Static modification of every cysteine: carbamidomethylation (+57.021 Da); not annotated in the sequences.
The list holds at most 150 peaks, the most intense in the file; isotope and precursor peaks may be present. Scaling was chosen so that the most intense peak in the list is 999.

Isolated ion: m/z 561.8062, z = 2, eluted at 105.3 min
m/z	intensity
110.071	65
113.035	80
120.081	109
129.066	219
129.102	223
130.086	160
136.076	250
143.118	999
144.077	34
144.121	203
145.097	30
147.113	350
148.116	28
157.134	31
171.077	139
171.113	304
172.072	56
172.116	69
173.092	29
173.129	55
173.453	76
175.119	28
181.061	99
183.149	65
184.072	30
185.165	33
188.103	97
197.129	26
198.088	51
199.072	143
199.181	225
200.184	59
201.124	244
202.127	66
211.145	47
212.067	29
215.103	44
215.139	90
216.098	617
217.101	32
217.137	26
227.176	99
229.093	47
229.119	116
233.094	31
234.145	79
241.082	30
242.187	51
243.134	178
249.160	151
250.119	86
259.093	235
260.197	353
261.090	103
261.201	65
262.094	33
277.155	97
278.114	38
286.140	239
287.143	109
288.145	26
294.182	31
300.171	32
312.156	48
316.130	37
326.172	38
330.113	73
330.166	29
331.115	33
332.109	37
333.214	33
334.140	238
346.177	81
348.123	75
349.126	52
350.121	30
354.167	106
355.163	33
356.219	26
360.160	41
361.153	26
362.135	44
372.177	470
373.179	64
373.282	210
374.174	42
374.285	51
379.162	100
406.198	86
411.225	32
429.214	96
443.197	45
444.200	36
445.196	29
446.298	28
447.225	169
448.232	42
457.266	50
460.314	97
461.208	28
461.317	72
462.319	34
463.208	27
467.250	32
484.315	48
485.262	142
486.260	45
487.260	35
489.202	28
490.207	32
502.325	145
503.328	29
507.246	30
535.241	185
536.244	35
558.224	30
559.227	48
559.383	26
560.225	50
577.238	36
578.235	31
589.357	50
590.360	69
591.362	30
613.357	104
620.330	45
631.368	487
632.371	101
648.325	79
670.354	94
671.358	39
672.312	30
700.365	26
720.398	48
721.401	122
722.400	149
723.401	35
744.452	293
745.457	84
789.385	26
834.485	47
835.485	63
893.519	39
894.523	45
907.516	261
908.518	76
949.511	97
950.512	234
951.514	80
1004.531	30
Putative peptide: TNYIEELLK
Confidence: 70%
Other candidates: TNYIEELIK - 25%
The I/L forms fit the peaks equally well.
Identified fragments (first sequence):
  129.102 y1-H2O
  130.086 y1-NH3
  136.076 immonium Y
  147.113 y1
  148.116 y1 13C
  188.103 a2
  198.088 b2-H2O
  199.072 b2-NH3
  216.098 b2
  217.101 b2 13C
  242.187 y2-H2O
  260.197 y2
  261.201 y2 13C
  354.167 int IEE-H2O
  356.219 int ELL
  361.153 b3-H2O
  362.135 b3-NH3
  372.177 int IEE
  373.179 int IEE 13C
  373.282 y3
  374.285 y3 13C
  379.162 b3
  406.198 int YIE
  484.315 y4-H2O
  485.262 int IEEL
  502.325 y4
  503.328 y4 13C
  535.241 int YIEE
  536.244 int YIEE 13C
  613.357 y5-H2O
  631.368 y5
  632.371 y5 13C
  744.452 y6
  745.457 y6 13C
  907.516 y7
  908.518 y7 13C
  1004.531 y8-NH3

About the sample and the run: Sample from Fusobacterium nucleatum subsp. nucleatum ATCC 23726. Sample details: strain: ATCC 23726; material: cells; genome: NZ_CP028109.1. Proteins were subjected to digestion with trypsin. Spectra from Orbitrap Fusion, fragmentation method HCD.